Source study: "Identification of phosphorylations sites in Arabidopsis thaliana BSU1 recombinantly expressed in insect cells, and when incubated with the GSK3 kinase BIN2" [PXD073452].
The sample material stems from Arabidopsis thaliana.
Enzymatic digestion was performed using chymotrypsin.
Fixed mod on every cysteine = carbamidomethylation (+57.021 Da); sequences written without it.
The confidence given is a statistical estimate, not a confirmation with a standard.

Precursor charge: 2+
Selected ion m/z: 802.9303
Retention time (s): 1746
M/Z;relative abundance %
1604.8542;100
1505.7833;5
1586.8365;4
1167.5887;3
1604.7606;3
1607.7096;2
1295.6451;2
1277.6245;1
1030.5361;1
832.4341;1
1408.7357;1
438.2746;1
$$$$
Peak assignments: 1604.8542 parent, 1505.7833 y15, 1167.5887 y12, 1295.6451 y13, 1277.6245 y13-H2O, 1030.5361 y11, 832.4341 b8, 1408.7357 y14, 438.2746 b4
Potential peptides:
1. VPLQHGAETVGNRGGL, probability 0.90
Modified residues: none; Calculated monoisotopic mass: 1603.8431 Da; Precursor error: +1.9 ppm; Explained intensity: 93%